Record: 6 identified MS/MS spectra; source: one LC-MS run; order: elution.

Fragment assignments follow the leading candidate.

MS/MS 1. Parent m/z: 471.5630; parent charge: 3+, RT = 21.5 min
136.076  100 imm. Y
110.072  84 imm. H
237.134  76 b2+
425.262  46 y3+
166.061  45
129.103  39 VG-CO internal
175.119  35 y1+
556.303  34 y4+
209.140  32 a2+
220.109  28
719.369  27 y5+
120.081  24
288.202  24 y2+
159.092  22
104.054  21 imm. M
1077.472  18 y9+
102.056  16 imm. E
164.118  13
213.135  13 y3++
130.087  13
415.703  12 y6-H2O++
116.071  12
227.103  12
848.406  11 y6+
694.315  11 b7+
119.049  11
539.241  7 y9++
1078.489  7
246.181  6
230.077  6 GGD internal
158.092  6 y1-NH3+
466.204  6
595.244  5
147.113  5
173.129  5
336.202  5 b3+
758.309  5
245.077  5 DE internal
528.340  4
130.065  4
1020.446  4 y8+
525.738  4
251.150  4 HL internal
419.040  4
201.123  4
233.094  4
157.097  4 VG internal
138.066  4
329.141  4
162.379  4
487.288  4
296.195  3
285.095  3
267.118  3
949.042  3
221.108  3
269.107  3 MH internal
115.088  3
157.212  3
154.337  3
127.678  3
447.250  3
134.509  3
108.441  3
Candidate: VHVGGDEYMHLR (confidence 99%)
Explained intensity: 69%; Measured neutral mass: 1411.667 Da; Order not shown by the fragments: V1-H2, G5-D6

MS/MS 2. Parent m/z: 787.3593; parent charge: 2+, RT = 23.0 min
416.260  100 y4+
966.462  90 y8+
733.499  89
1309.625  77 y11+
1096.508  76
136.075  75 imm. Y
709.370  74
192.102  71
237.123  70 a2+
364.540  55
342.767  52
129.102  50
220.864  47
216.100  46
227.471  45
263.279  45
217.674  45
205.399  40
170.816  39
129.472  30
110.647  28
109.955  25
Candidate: YTSQQEEYEAAVR (confidence 90%)
Explained intensity: 32%; Measured neutral mass: 1572.704 Da; Order not shown by the fragments: Y1-T2, S3-Q5, E6-E9, A10-R13

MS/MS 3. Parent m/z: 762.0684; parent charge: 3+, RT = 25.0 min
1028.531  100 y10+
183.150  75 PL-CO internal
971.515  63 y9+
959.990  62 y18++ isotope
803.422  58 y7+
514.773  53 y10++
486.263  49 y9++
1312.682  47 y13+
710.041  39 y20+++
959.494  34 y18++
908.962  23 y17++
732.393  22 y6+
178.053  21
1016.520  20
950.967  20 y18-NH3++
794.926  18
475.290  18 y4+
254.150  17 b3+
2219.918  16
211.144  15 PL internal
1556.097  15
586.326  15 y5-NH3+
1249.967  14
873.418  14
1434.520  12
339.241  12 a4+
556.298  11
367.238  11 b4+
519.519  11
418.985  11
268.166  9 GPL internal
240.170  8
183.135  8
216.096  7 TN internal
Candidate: VGPLTNDFKGQVGPAAEQAKEK (confidence 90%)
Explained intensity: 81%; Measured neutral mass: 2283.183 Da; Order not shown by the fragments: V1-G2, N6-K9, G10-V12, P14-A15, E17-Q18, A19-K22

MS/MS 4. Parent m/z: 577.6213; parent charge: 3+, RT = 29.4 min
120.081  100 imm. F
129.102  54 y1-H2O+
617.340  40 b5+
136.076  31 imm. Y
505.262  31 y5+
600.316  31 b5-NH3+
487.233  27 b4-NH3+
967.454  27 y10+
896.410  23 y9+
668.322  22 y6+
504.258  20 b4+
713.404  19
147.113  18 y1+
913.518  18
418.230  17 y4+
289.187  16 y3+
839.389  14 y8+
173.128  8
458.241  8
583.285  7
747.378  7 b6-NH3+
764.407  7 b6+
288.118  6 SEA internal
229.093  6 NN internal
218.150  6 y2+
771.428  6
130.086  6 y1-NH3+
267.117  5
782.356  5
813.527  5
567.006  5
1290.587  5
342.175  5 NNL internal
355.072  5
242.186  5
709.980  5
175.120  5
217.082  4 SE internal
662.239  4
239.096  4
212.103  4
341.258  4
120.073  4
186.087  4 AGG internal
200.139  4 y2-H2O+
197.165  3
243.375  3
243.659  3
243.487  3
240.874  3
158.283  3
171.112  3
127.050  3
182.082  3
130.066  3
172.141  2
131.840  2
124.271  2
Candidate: KFNNLFAGGNYSEAAK (confidence 99%)
Explained intensity: 76%; Measured neutral mass: 1729.842 Da; Order not shown by the fragments: K1-N4, G9-N10

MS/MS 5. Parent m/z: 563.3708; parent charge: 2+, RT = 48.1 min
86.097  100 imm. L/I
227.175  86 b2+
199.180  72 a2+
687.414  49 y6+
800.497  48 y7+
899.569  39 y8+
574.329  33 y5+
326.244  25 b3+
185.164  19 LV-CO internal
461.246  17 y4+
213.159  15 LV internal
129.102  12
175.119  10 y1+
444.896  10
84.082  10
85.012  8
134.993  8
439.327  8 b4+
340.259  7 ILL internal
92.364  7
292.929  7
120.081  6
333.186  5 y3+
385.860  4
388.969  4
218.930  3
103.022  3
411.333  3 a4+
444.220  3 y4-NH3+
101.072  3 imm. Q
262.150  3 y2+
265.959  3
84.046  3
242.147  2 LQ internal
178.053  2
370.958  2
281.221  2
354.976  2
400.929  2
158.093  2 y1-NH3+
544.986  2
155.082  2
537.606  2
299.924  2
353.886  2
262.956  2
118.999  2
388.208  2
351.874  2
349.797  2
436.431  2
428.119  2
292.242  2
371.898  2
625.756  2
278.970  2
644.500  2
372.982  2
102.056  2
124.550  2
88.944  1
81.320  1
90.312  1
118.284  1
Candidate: LLVILLQASR (confidence 99%)
Explained intensity: 80%; Measured neutral mass: 1124.727 Da; Order not shown by the fragments: none

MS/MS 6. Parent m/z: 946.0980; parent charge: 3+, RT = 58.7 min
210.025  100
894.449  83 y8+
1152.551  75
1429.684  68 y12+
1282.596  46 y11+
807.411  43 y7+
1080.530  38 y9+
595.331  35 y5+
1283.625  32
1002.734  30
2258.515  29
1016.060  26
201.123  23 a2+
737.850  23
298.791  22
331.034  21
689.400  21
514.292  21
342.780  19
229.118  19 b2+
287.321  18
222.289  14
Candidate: LDSSNNQGYEWIFMAWSPDHSPVR (confidence 90%)
Explained intensity: 44%; Measured neutral mass: 2835.272 Da; Order not shown by the fragments: L1-D2, S3-I12, M14-A15, P18-D19, H20-R24

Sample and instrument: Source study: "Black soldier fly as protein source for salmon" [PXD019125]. Sampled organism(s): Salmo salar. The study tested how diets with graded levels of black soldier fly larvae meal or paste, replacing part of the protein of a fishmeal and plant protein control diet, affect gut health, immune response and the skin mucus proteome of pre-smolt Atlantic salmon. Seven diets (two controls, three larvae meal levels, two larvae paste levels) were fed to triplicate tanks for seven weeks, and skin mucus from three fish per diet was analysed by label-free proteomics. Sample conditions: material: skin mucus; time: 7 weeks of feeding. Enzyme used for proteolysis: trypsin. How were the spectra acquired? On Q Exactive, using HCD.